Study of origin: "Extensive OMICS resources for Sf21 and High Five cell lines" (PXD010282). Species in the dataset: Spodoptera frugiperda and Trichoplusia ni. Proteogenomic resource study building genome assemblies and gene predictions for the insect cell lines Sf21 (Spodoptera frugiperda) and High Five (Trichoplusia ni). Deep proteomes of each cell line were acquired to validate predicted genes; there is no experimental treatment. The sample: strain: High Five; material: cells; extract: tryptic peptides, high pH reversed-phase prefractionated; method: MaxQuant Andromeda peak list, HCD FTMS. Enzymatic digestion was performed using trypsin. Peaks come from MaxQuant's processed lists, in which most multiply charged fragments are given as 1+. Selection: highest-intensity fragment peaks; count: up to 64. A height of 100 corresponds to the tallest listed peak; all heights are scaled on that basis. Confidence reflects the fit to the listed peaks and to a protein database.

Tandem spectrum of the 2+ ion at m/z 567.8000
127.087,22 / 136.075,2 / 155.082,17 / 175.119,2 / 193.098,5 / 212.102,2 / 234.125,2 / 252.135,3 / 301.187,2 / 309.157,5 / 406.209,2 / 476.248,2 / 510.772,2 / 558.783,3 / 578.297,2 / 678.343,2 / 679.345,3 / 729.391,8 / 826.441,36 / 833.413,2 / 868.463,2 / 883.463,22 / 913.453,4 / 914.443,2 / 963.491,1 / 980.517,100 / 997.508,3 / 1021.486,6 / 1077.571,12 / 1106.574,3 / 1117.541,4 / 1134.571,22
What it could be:
1. GPPGPPGLTGER, probability 99%
Modifications: none
Chemical formula: C49H79N15O16
Explained intensity: 76%
Backbone bonds with an ion: 6 of 11
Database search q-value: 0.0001
Protein's organism: Trichoplusia ni
Peak assignments: 127.087 -> a2, 155.082 -> b2, 175.119 -> y1, 234.125 -> b3-H2O, 252.135 -> b3, 309.157 -> b4, 406.209 -> b5, 729.391 -> y7, 826.441 -> y8, 883.463 -> y9, 963.491 -> y10-NH3, 980.517 -> y10, 1077.571 -> y11